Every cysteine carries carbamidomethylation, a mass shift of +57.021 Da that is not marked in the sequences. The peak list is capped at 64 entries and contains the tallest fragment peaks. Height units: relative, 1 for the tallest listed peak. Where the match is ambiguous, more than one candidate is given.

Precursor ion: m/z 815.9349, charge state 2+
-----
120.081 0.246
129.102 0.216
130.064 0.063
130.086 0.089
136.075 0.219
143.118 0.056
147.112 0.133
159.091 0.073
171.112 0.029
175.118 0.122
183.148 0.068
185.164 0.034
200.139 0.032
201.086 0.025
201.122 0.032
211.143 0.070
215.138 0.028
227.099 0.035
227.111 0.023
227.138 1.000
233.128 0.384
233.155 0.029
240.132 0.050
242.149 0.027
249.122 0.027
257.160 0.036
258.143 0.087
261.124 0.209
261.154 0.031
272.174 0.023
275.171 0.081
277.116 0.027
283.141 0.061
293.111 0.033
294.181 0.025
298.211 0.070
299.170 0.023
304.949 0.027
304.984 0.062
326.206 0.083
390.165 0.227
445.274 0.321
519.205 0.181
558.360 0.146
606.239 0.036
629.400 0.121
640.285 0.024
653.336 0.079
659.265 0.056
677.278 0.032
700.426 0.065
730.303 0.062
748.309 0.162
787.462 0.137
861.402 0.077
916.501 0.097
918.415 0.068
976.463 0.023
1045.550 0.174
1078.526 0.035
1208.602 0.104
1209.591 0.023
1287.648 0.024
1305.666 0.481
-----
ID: [Acetyl]-ALVPYEESAAIGLQK
Match probability: 99%
Modified residues: acetylation on the N-terminus
Chemical formula: C74H119N17O24
Share of listed intensity explained: 74%
Cleavages seen: 12 of 14
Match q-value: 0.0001
Observed mass: 1629.855 Da
Stretches of unproven order: A1-L2, G12-L13
Peak assignments:
- 129.10: y1-H2O
- 130.09: y1-NH3
- 136.08: imm. Y
- 143.12: int(IG-CO)
- 147.11: y1
- 171.11: int(IG)
- 227.14: b2
- 233.13: int(PY-CO)
- 242.15: int(LQ)
- 257.16: y2-H2O
- 258.14: y2-NH3
- 261.12: int(PY)
- 275.17: y2
- 293.11: int(YE)
- 298.21: a3
- 299.17: int(GLQ)
- 326.21: b3
- 390.17: int(PYE)
- 445.27: y4
- 519.21: int(PYEE)
- 558.36: y5
- 606.24: int(PYEES)
- 629.40: y6
- 653.34: y12++
- 677.28: int(PYEESA)
- 700.43: y7
- 787.46: y8
- 916.50: y9
- 1045.55: y10
- 1208.60: y11
- 1287.65: y12-H2O
- 1305.67: y12

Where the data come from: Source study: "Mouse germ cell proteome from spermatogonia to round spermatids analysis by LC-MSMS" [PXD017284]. Species: Mus musculus. Digestion: trypsin. These are HCD spectra acquired on Q Exactive HF.